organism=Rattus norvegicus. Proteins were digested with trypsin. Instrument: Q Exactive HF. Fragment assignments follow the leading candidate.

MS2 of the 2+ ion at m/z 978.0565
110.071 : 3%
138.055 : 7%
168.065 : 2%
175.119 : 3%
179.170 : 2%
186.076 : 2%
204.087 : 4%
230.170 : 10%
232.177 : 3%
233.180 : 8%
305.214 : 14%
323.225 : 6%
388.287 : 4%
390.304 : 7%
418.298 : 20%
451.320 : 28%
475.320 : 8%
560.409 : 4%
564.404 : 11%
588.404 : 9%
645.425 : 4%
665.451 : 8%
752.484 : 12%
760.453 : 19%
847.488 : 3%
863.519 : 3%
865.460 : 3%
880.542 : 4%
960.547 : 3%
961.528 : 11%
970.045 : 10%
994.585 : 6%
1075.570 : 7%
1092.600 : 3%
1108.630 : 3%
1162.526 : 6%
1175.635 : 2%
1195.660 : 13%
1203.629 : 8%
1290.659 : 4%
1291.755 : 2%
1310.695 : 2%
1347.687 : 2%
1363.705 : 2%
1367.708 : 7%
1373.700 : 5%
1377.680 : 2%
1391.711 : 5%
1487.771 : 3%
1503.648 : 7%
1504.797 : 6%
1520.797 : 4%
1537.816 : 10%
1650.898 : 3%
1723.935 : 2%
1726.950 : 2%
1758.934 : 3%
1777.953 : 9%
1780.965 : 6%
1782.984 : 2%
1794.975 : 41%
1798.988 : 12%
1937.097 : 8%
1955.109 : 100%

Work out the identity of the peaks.
y1 at 451.320; y2 at 564.404; y3 at 665.451; y4 at 752.484; y5 at 880.542; y6 at 994.585; y7 at 1108.630; y8 at 1195.660; y9 at 1310.695; y10 at 1367.708; y12 at 1537.816; b1 at 418.298; b2 at 475.320; b3 at 588.404; b4 at 645.425; b5 at 760.453; b6 at 847.488; b7 at 961.528; b8 at 1075.570; b9 at 1203.629; b10 at 1290.659; b11 at 1391.711; b12 at 1504.797; y5-17 at 863.519; y12-17 at 1520.797; b11-18 at 1373.700; b12-17 at 1487.771; a1 at 390.304; a3 at 560.409; a9 at 1175.635; a11 at 1363.705; precursor at 1955.109; intact tag at 305.214

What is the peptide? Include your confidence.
{"(tmtpro)-LGLGDSNNQSTLK(tmtpro)": "99%"}

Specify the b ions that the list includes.
b1, b2, b3, b4, b5, b6, b7, b8, b9, b10, b11 and b12.

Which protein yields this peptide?
HECT and RLD domain containing E3 ubiquitin protein ligase family member 1 (Herc1, A0A0G2JTT6), residues 435 to 447.